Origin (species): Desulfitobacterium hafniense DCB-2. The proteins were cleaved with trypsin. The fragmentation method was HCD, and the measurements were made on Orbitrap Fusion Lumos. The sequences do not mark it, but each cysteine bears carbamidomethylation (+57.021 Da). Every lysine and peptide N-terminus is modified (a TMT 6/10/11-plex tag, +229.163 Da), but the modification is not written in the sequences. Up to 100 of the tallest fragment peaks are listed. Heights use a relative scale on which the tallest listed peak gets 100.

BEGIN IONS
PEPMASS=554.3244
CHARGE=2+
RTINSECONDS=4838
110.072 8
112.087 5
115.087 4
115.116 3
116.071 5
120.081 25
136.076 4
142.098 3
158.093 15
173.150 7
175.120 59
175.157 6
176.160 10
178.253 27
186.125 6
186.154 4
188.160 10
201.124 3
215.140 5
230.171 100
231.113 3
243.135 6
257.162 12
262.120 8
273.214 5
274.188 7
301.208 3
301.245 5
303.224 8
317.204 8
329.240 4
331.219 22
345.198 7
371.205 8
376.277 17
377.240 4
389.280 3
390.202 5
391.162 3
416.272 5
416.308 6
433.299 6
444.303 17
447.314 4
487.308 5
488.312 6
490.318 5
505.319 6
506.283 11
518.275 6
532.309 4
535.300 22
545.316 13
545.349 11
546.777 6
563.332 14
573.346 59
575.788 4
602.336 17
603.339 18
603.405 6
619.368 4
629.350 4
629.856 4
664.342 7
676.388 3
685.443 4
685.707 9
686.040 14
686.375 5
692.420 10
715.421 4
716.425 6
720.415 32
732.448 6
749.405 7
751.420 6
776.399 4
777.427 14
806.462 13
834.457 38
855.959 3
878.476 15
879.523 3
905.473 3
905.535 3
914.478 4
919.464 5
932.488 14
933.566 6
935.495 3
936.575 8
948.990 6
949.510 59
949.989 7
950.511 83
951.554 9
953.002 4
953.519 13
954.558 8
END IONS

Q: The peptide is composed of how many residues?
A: 7 residues in total.

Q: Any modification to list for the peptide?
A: Modifications to report: none.

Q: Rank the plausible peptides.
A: TLEFNVR
P(correct): 99%
Alternatives: none

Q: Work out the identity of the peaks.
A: 230.17 = intact tag | 573.35 = b3 | 175.12 = y1 | 834.46 = b5 | 720.42 = b4 | 120.08 = Imm-F | 535.30 = y4 | 331.22 = b1 | 444.30 = b2 | 158.09 = y1-NH3 | 777.43 = y6 | 806.46 = a5 | 545.32 = precursor-H2O 2+ | 257.16 = y2-NH3 | 545.35 = a3 | 692.42 = a4 | 371.21 = y3-NH3 | 303.22 = a1 | 274.19 = y2 | 664.34 = y5 | 416.31 = a2 | 518.28 = y4-NH3 | 112.09 = Imm-R-NH3 | 390.20 = LEF internal | 391.16 = EFN internal